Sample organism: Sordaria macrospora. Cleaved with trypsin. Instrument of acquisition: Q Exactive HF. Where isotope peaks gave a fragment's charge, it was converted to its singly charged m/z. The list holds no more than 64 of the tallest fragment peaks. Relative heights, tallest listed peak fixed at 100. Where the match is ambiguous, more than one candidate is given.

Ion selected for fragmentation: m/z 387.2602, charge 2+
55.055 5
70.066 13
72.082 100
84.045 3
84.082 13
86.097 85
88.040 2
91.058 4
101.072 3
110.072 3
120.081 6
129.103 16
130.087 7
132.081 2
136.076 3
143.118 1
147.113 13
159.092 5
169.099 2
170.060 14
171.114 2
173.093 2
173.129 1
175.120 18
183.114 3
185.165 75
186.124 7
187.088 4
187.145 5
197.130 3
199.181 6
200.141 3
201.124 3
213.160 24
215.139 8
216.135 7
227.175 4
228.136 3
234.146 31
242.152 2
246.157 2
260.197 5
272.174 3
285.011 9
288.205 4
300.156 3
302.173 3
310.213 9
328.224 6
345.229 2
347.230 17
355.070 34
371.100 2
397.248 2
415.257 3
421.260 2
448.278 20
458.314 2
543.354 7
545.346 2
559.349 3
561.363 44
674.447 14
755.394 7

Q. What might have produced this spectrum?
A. VLLTLSK
Match confidence: firm, 99%
Other contenders: n/a

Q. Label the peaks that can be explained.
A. 147.113 = y1, 234.146 = y2, 347.230 = y3, 448.278 = y4, 561.363 = y5, 674.447 = y6, 213.160 = b2, 129.103 = y1-H2O, 130.087 = y1-NH3, 216.135 = y2-H2O, 543.354 = y5-H2O, 185.165 = a2, 173.129 = internal LS-CO, 183.114 = internal LS-H2O, 187.145 = internal LT-CO, 197.130 = internal LT-H2O, 199.181 = internal LL-CO, 201.124 = internal LS, 215.139 = internal LT, 227.175 = internal LL, 302.173 = internal TLS, 310.213 = internal LLT-H2O, 328.224 = internal LLT, 415.257 = internal LTLS, 72.082 = imm V, 84.082 = imm K-NH3, 86.097 = imm L/I